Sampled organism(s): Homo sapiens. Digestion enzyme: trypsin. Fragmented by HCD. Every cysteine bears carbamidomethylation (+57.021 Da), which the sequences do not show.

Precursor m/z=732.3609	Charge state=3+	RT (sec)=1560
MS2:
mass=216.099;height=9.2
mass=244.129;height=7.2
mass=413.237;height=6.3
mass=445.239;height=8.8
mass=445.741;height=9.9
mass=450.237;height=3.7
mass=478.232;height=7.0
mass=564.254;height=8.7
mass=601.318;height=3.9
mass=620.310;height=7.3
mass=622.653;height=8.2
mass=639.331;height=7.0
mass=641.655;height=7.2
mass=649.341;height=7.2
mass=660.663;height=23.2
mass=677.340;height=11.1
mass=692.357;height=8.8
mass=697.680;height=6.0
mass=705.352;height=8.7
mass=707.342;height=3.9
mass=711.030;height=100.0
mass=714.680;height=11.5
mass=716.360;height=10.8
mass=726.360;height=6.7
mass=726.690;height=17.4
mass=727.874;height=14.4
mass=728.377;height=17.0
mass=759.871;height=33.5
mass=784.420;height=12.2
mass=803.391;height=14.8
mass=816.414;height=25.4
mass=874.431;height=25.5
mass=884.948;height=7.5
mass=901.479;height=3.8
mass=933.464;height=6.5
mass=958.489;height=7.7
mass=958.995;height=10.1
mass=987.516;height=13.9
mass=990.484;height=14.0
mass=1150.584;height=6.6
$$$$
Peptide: SQGGPHLSGAVGEEIRPSM[Oxidation]NR, probable, 90%
Modified residues: oxidation on M19
Bonds covered: 8 of 20
Protein: GRB2-related adapter protein 2 (GRAP2, O75791)
Precursor neutral mass: 2194.061 Da
Residues whose order the peaks leave open: S1-Q2, G9-E14, I15-R21
Matched peaks:
| m/z | ion |
|---|---|
| 216.099 | b2 |
| 413.237 | y7-CH4SO²⁺ |
| 445.239 | y7²⁺ |
| 445.741 | y7²⁺ 13C |
| 564.254 | b6 |
| 641.655 | y18³⁺ |
| 649.341 | a7 |
| 660.663 | y19³⁺ |
| 677.340 | b7 |
| 711.030 | precursor-CH4SO³⁺ |
| 716.360 | y13²⁺ |
| 726.360 | precursor-H2O³⁺ |
| 726.690 | precursor-NH3³⁺ |
| 727.874 | y14-CH4SO²⁺ |
| 728.377 | y14-CH4SO²⁺ 13C |
| 759.871 | y14²⁺ |
| 784.420 | y15-CH4SO²⁺ |
| 803.391 | b9-H2O |
| 816.414 | y15²⁺ |
| 884.948 | y16²⁺ |
| 933.464 | y17²⁺ |
| 958.489 | y19-CH4SO²⁺ |
| 958.995 | y19-CH4SO²⁺ 13C |
| 990.484 | y19²⁺ |